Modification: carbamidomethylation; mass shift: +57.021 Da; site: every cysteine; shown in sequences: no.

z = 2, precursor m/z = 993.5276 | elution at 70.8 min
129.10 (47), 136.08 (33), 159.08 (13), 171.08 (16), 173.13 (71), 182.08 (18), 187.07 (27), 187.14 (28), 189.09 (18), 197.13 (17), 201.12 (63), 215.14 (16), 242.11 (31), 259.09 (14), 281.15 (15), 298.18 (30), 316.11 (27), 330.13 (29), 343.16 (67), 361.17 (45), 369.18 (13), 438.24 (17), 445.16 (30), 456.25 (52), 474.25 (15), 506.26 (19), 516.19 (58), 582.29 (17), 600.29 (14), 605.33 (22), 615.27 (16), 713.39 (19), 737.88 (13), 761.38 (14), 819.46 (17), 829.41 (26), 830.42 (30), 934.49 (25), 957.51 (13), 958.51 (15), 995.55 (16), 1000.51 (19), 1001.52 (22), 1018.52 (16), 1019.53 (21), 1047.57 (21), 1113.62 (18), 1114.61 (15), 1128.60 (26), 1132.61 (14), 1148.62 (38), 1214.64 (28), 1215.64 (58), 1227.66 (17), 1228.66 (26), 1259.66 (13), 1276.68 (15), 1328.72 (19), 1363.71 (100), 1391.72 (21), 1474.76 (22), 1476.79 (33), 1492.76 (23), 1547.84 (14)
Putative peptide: ISPVMEAEELTNDILAIK
Certainty: possible, 60%
Competing matches: another sequence or form (possible, 40%)
Observed mass: 1985.041 Da
Fragment ions: a2 (173.13); b2 (201.12); y1-H2O (129.10); b3 (298.18)

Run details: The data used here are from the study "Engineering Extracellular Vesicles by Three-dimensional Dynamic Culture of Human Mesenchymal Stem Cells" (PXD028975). Organism(s): Homo sapiens. Sample details: strain: primary bone marrow mesenchymal stem cells; material: extracellular vesicles from conditioned medium; treatment: 3D dynamic aggregate culture; medium: alpha-MEM with 10% EV-depleted fetal bovine serum; extract: PEG precipitation, S-trap digest, high pH reversed-phase fractionation. The enzyme used for digestion was trypsin. These spectra were measured on Q Exactive HF.